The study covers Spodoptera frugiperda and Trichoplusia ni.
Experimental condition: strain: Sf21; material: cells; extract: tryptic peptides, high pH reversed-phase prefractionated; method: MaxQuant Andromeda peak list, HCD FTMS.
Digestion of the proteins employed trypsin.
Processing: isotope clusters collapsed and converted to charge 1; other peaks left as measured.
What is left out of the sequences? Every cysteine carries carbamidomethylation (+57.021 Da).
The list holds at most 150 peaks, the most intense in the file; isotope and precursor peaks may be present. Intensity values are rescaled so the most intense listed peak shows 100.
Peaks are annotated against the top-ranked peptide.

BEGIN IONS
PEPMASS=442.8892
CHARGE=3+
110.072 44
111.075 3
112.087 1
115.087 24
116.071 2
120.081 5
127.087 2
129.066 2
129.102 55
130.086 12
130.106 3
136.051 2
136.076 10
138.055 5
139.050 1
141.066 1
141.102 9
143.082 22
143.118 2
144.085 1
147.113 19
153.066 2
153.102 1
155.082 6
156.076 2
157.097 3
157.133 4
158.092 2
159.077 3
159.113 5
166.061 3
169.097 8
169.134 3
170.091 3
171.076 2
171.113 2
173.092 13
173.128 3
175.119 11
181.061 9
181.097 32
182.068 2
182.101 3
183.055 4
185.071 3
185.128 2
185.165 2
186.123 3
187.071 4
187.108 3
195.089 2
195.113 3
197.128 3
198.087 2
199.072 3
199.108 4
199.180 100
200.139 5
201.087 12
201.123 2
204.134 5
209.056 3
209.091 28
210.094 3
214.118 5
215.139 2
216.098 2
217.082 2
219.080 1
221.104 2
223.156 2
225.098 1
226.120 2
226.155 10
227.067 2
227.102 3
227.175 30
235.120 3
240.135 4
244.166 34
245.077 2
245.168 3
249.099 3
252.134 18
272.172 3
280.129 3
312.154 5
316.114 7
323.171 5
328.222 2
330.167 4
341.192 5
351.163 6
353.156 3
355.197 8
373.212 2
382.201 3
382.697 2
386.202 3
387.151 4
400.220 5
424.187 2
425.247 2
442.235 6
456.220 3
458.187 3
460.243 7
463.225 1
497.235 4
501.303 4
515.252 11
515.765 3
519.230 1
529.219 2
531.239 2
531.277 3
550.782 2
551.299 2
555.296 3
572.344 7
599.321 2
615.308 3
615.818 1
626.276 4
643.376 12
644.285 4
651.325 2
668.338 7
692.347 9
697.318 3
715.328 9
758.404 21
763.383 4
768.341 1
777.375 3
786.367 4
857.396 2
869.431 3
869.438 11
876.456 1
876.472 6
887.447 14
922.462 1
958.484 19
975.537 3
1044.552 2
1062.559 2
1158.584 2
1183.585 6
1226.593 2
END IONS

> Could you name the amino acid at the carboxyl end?
Lysine, written K.

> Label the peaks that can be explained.
147.11 y1 +K
244.17 y2 +P
373.21 y3 +E
187.11 y3 2+
501.30 y4 +K
572.34 y5 +A
643.38 y6 +A
758.40 y7 +D
887.45 y8 +E
958.48 y9 +A
550.78 y11 2+ +AA
227.10 b2 +EP
129.10 y1-H2O
130.09 y1-NH3
226.16 y2-H2O
355.20 y3-H2O
869.44 y8-H2O
209.09 b2-H2O
280.13 b3-H2O
351.16 b4-H2O
199.11 a2
214.12 int. AAA
240.14 int. PAA
316.11 int. AED
386.20 int. DAAK
387.15 int. AAED
400.22 int. AAKE
130.11 y1-H2O isotope
210.09 b2-H2O isotope
245.17 y2 isotope

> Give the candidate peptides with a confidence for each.
EPAAAEDAAKEPK [99%]

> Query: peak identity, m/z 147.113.
That peak, m/z 147.113, is y1: the last residue (K), charge 1+.

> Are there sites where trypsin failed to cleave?
Yes; the enzyme missed 1, after K10.

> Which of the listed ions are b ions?
b2.